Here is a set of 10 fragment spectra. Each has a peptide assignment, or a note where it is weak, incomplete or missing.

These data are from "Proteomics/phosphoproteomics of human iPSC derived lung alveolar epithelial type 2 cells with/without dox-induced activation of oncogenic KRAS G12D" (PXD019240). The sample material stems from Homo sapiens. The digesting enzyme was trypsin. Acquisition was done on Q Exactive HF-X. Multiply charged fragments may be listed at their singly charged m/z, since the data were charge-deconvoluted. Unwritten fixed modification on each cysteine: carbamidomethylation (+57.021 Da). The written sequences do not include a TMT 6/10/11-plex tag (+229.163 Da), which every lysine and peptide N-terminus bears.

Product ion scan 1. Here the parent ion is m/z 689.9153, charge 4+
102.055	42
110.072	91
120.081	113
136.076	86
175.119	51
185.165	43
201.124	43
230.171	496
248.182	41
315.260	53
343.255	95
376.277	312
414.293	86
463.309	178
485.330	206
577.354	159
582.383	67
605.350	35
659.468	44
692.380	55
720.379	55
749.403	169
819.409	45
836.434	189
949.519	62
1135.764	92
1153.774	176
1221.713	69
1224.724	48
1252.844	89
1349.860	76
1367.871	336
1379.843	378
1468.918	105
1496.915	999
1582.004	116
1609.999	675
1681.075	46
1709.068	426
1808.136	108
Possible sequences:
1) IAAPLTKVDEIVVLSGDNSK, 99%
Molecular formula: C115[13C]12H217N26[15N]3O37
Bond coverage: 17 of 19
Protein's organism: Homo sapiens
Residues the ladder does not order: L5-K7
Fragment matches:
102.055	42	E immonium
110.072	91	?
120.081	113	?
136.076	86	?
175.119	51	?
185.165	43	?
201.124	43	internal-LS
230.171	496	tag ion
248.182	41	?
315.260	53	a1
343.255	95	b1
376.277	312	y1
414.293	86	b2
463.309	178	y2
485.330	206	b3
577.354	159	y3
582.383	67	b4
605.350	35	?
659.468	44	?
692.380	55	y4
720.379	55	?
749.403	169	y5
819.409	45	y6-NH3
836.434	189	y6
949.519	62	y7
1135.764	92	b7-H2O
1153.774	176	b7
1221.713	69	?
1224.724	48	?
1252.844	89	b8
1349.860	76	b9-H2O
1367.871	336	b9
1379.843	378	?
1468.918	105	a10
1496.915	999	b10
1582.004	116	a11
1609.999	675	b11
1681.075	46	a12
1709.068	426	b12
1808.136	108	b13

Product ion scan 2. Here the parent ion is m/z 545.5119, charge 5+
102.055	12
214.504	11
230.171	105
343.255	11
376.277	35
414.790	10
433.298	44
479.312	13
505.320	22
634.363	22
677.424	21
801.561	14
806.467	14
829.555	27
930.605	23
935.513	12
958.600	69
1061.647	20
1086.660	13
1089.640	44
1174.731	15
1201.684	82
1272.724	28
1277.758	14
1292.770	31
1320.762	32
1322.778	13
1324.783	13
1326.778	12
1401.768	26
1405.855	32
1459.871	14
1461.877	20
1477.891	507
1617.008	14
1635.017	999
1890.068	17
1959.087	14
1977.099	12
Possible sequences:
1) QKLEEDAEMKSLEEK, 90%
Molecular formula: C107[13C]16H207N23[15N]4O38S
Bond coverage: 11 of 14
Protein's organism: Homo sapiens
Residues the ladder does not order: Q1-L3, M9-K10
Fragment matches:
102.055	12	E immonium
214.504	11	?
230.171	105	tag ion
343.255	11	?
376.277	35	y1
414.790	10	b3++
433.298	44	?
479.312	13	b4++
505.320	22	y2
634.363	22	y3
677.424	21	?
801.561	14	?
806.467	14	?
829.555	27	?
930.605	23	?
935.513	12	?
958.600	69	?
1061.647	20	?
1086.660	13	b5
1089.640	44	?
1174.731	15	?
1201.684	82	b6
1272.724	28	b7
1277.758	14	?
1292.770	31	?
1320.762	32	?
1322.778	13	y7
1324.783	13	?
1326.778	12	?
1401.768	26	b8
1405.855	32	?
1459.871	14	?
1461.877	20	?
1477.891	507	?
1617.008	14	?
1635.017	999	?
1890.068	17	b10
1959.087	14	b11-H2O
1977.099	12	b11

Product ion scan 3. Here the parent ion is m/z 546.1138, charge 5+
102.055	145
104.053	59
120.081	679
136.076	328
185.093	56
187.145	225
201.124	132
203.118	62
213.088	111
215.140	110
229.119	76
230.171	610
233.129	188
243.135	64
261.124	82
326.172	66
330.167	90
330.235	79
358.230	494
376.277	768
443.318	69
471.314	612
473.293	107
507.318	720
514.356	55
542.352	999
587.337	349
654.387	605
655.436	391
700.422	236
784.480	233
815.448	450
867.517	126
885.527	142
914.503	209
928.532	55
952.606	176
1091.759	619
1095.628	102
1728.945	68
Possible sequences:
1) QLALETIDINKDPYFMK, 99%
Molecular formula: C117[13C]12H207N24[15N]3O34S
Bond coverage: 11 of 16
Protein's organism: Homo sapiens
Residues the ladder does not order: D8-D12, P13-Y14
Fragment matches:
102.055	145	E immonium
104.053	59	M immonium
120.081	679	F immonium
136.076	328	Y immonium
185.093	56	internal-DP-CO
187.145	225	internal-TI-CO
201.124	132	internal-ID-CO
203.118	62	?
213.088	111	internal-DP
215.140	110	internal-TI
229.119	76	internal-ID
230.171	610	tag ion
233.129	188	internal-PY-CO
243.135	64	internal-LE
261.124	82	internal-PY
326.172	66	?
330.167	90	internal-TID
330.235	79	a1
358.230	494	b1
376.277	768	y1
443.318	69	a2
471.314	612	b2
473.293	107	internal-KD
507.318	720	y2
514.356	55	a3
542.352	999	b3
587.337	349	internal-NKD
654.387	605	y3
655.436	391	b4
700.422	236	internal-DINK
784.480	233	b5
815.448	450	?
867.517	126	b6-H2O
885.527	142	b6
914.503	209	y5
928.532	55	?
952.606	176	?
1091.759	619	?
1095.628	102	b8-H2O
1728.945	68	y10

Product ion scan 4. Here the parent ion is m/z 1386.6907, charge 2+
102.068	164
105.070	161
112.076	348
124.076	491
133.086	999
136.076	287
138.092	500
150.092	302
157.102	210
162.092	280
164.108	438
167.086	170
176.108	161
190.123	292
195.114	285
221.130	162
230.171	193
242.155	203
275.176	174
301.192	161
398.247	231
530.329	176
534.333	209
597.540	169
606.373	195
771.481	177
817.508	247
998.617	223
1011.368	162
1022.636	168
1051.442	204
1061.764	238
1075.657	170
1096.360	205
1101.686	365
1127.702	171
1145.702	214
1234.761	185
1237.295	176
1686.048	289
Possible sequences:
1) SGRLGAGALNAGSYASLECEAFWR, 60%
2) other, 40%
Fragment matches:
102.068	164	?
105.070	161	?
112.076	348	?
124.076	491	?
133.086	999	?
136.076	287	Y immonium
138.092	500	?
150.092	302	?
157.102	210	?
162.092	280	?
164.108	438	?
167.086	170	?
176.108	161	?
190.123	292	?
195.114	285	?
221.130	162	?
230.171	193	tag ion
242.155	203	?
275.176	174	?
301.192	161	?
398.247	231	?
530.329	176	b3
534.333	209	?
597.540	169	?
606.373	195	?
771.481	177	b6
817.508	247	?
998.617	223	?
1011.368	162	?
1022.636	168	?
1051.442	204	?
1061.764	238	?
1075.657	170	?
1096.360	205	?
1101.686	365	?
1127.702	171	?
1145.702	214	?
1234.761	185	?
1237.295	176	?
1686.048	289	?

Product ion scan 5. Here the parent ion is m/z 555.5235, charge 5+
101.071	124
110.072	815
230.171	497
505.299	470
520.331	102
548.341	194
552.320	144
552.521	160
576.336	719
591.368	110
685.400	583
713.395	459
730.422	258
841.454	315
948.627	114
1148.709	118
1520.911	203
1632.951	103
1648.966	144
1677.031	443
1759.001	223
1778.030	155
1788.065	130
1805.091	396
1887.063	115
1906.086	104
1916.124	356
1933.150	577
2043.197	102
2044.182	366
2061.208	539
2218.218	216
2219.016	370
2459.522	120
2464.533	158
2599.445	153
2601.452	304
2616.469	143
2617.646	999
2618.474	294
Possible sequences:
1) FQAHQQQGNKAEKAGSK, 99%
Molecular formula: C110[13C]16H205N31[15N]4O34
Bond coverage: 10 of 16
Protein's organism: Homo sapiens
Residues the ladder does not order: F1-Q2, G8-K10, A11-E12, G15-K17
Fragment matches:
101.071	124	Q immonium
110.072	815	H immonium
230.171	497	tag ion
505.299	470	b2
520.331	102	y3
548.341	194	a3
552.320	144	?
552.521	160	?
576.336	719	b3
591.368	110	y4
685.400	583	a4
713.395	459	b4
730.422	258	?
841.454	315	b5
948.627	114	y5
1148.709	118	y7
1520.911	203	?
1632.951	103	?
1648.966	144	?
1677.031	443	y10
1759.001	223	?
1778.030	155	?
1788.065	130	y11-NH3
1805.091	396	y11
1887.063	115	?
1906.086	104	?
1916.124	356	y12-NH3
1933.150	577	y12
2043.197	102	y13-H2O
2044.182	366	y13-NH3
2061.208	539	y13
2218.218	216	?
2219.016	370	?
2459.522	120	?
2464.533	158	?
2599.445	153	?
2601.452	304	?
2616.469	143	?
2617.646	999	?
2618.474	294	?

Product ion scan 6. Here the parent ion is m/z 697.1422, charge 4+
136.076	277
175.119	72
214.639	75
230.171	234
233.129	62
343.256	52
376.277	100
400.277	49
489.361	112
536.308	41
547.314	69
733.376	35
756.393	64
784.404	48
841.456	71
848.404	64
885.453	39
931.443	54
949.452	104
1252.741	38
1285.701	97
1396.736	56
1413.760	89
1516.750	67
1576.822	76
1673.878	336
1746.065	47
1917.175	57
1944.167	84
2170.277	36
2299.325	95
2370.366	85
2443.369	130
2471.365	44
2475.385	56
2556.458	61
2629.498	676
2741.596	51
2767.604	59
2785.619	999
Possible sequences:
1) EASHKQIM(ox)ENAEINNIIK, 60%
2) other, 40%
Fragment matches:
136.076	277	?
175.119	72	?
214.639	75	?
230.171	234	tag ion
233.129	62	?
343.256	52	?
376.277	100	y1
400.277	49	?
489.361	112	y2
536.308	41	?
547.314	69	?
733.376	35	?
756.393	64	b9-NH3++
784.404	48	?
841.456	71	?
848.404	64	?
885.453	39	?
931.443	54	?
949.452	104	?
1252.741	38	b7
1285.701	97	?
1396.736	56	?
1413.760	89	?
1516.750	67	?
1576.822	76	?
1673.878	336	?
1746.065	47	?
1917.175	57	?
1944.167	84	?
2170.277	36	?
2299.325	95	?
2370.366	85	?
2443.369	130	?
2471.365	44	?
2475.385	56	?
2556.458	61	?
2629.498	676	?
2741.596	51	?
2767.604	59	?
2785.619	999	?

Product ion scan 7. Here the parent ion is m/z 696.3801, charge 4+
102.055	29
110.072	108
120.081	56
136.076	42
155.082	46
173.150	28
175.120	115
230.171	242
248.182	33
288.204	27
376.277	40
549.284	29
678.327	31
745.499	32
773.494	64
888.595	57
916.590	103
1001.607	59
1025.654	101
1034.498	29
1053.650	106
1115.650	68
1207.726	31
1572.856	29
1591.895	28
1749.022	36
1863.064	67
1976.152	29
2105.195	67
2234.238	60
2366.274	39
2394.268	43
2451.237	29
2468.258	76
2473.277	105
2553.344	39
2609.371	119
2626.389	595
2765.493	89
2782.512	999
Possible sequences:
1) GKEVENFEKNLEECITR, 99%
Molecular formula: C112[13C]12H203N28[15N]3O38S
Bond coverage: 10 of 16
Protein's organism: Homo sapiens
Residues the ladder does not order: G1-E3, V4-E5, F7-K9, I15-T16
Fragment matches:
102.055	29	E immonium
110.072	108	?
120.081	56	F immonium
136.076	42	?
155.082	46	?
173.150	28	?
175.120	115	y1
230.171	242	tag ion
248.182	33	?
288.204	27	?
376.277	40	?
549.284	29	y4
678.327	31	y5
745.499	32	a3
773.494	64	b3
888.595	57	?
916.590	103	?
1001.607	59	b5
1025.654	101	?
1034.498	29	y8
1053.650	106	?
1115.650	68	b6
1207.726	31	?
1572.856	29	?
1591.895	28	?
1749.022	36	b9
1863.064	67	b10
1976.152	29	b11
2105.195	67	b12
2234.238	60	b13
2366.274	39	a14
2394.268	43	b14
2451.237	29	?
2468.258	76	?
2473.277	105	?
2553.344	39	?
2609.371	119	?
2626.389	595	?
2765.493	89	?
2782.512	999	precursor

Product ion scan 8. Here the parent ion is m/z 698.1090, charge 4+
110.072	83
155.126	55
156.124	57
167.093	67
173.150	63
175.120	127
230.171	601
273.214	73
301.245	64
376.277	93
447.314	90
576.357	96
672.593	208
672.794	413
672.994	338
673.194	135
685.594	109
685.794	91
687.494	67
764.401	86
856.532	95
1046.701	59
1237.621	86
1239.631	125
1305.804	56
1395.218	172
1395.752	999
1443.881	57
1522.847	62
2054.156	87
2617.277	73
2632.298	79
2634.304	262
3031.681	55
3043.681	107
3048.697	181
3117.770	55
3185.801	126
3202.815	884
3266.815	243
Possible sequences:
1) CLFNHKFEESMSEKCR, 60%
2) other, 40%
Fragment matches:
110.072	83	H immonium
155.126	55	?
156.124	57	?
167.093	67	?
173.150	63	?
175.120	127	y1
230.171	601	tag ion
273.214	73	?
301.245	64	?
376.277	93	?
447.314	90	?
576.357	96	?
672.593	208	?
672.794	413	?
672.994	338	?
673.194	135	?
685.594	109	?
685.794	91	?
687.494	67	?
764.401	86	b4
856.532	95	?
1046.701	59	?
1237.621	86	?
1239.631	125	?
1305.804	56	?
1395.218	172	precursor++
1395.752	999	?
1443.881	57	?
1522.847	62	?
2054.156	87	?
2617.277	73	?
2632.298	79	?
2634.304	262	?
3031.681	55	?
3043.681	107	?
3048.697	181	?
3117.770	55	?
3185.801	126	?
3202.815	884	?
3266.815	243	?

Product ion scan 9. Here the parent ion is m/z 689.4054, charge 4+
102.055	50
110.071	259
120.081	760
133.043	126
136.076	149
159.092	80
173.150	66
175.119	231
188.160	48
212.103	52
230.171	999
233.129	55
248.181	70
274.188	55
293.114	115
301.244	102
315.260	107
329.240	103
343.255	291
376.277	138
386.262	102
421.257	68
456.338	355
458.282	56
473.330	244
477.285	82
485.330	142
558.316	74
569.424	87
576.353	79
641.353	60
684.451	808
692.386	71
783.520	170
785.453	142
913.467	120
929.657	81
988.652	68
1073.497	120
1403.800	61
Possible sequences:
1) VGVWNVPYM(ox)ANVYLIKGK, 90%
Molecular formula: C122[13C]12H211N26[15N]3O30S
Bond coverage: 5 of 17
Protein's organism: Homo sapiens
Residues the ladder does not order: W4-N5, V6-G17
Fragment matches:
102.055	50	?
110.071	259	?
120.081	760	?
133.043	126	?
136.076	149	Y immonium
159.092	80	W immonium
173.150	66	?
175.119	231	?
188.160	48	?
212.103	52	?
230.171	999	tag ion
233.129	55	?
248.181	70	?
274.188	55	?
293.114	115	?
301.244	102	a1
315.260	107	?
329.240	103	b1
343.255	291	?
376.277	138	y1
386.262	102	b2
421.257	68	?
456.338	355	?
458.282	56	?
473.330	244	?
477.285	82	?
485.330	142	b3
558.316	74	?
569.424	87	?
576.353	79	?
641.353	60	?
684.451	808	?
692.386	71	?
783.520	170	?
785.453	142	b5
913.467	120	?
929.657	81	?
988.652	68	?
1073.497	120	?
1403.800	61	?

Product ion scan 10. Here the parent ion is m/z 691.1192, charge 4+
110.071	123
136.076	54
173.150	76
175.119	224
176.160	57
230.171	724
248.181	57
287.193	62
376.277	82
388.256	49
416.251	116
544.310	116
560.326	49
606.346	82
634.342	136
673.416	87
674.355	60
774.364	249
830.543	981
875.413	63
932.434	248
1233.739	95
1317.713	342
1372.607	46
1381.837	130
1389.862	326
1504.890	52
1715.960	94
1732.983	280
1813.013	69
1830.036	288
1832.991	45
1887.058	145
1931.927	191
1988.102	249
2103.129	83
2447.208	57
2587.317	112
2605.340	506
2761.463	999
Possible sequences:
1) WQDDTGPPMDKSDLGQKR, 99%
Molecular formula: C111[13C]12H196N29[15N]3O37S
Bond coverage: 11 of 17
Protein's organism: Homo sapiens
Residues the ladder does not order: P8-M9, K11-D13, L14-K17
Fragment matches:
110.071	123	?
136.076	54	?
173.150	76	?
175.119	224	y1
176.160	57	?
230.171	724	tag ion
248.181	57	?
287.193	62	?
376.277	82	?
388.256	49	a1
416.251	116	b1
544.310	116	b2
560.326	49	internal-DKS
606.346	82	?
634.342	136	?
673.416	87	?
674.355	60	?
774.364	249	b4
830.543	981	y5
875.413	63	b5
932.434	248	b6
1233.739	95	?
1317.713	342	?
1372.607	46	b10
1381.837	130	?
1389.862	326	y8
1504.890	52	y9
1715.960	94	y11-NH3
1732.983	280	y11
1813.013	69	y12-NH3
1830.036	288	y12
1832.991	45	?
1887.058	145	y13
1931.927	191	b13
1988.102	249	y14
2103.129	83	y15
2447.208	57	?
2587.317	112	?
2605.340	506	?
2761.463	999	precursor